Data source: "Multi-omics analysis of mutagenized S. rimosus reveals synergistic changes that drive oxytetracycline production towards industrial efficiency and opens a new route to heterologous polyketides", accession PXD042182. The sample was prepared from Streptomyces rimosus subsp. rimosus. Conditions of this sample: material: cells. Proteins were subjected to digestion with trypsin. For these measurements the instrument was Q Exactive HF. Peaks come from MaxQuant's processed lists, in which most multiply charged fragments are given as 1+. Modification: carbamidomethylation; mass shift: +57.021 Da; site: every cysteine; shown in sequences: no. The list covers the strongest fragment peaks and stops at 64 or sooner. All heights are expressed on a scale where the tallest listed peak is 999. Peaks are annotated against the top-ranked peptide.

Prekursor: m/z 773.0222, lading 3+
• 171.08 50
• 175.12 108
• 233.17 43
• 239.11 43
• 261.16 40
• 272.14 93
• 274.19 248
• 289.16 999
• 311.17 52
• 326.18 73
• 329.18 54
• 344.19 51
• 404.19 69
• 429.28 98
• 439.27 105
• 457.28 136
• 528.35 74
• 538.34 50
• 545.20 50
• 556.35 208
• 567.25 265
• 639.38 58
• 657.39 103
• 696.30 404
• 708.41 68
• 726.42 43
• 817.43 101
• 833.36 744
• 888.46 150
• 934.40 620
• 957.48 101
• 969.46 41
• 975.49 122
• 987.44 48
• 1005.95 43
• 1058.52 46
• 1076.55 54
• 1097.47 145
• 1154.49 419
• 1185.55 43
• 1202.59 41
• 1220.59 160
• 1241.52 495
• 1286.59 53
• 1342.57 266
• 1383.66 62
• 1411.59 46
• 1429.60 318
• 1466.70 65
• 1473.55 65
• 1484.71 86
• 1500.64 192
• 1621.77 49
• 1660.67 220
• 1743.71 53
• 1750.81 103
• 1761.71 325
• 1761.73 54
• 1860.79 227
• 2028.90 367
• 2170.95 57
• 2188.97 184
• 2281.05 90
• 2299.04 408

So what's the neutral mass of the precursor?
The expression (m/z − 1.00728) × 3 evaluates to 2316.045 Da.

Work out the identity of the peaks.
y1 at 175.12, y2 at 289.16, y3 at 404.19, y4 at 567.25, y5 at 696.30, y6 at 833.36, y7 at 934.40, y8 at 1097.47, y9 at 1154.49, y10 at 1241.52, y11 at 1342.57, y12 at 1429.60, y13 at 1500.64, y14 at 1660.67, y15 at 1761.71, y16 at 1860.79, y17(2+) at 987.44, y20 at 2188.97, b4 at 344.19, b5 at 457.28, b6 at 556.35, b7 at 657.39, b8 at 817.43, b9 at 888.46, b10 at 975.49, b11 at 1076.55, b13 at 1220.59, b14 at 1383.66, b15 at 1484.71, b16 at 1621.77, b17 at 1750.81, b19 at 2028.90, y2-17 at 272.14, y12-18 at 1411.59, y15-18 at 1743.71, y20-18 at 2170.95, b4-18 at 326.18, b5-18 at 439.27, b6-18 at 538.34, b7-18 at 639.38, b10-18 at 957.48, b11-18 at 1058.52, b13-18 at 1202.59, b15-18 at 1466.70, b19-18(2+) at 1005.95, a5 at 429.28, a6 at 528.35, TH internal at 239.11, GGTI internal at 329.18, HEYD internal at 545.20

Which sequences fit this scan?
{"KGGTIVTCASTSGYTHEYDNR": "99%"}

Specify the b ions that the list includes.
b4, b5, b6, b7, b8, b9, b10, b11, b13, b14, b15, b16, b17 and b19.

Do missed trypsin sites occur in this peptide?
1 in total, after K1.

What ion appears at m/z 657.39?
mz=657.39; ion=b7; description=the first 7 residues (KGGTIVT), charge 1+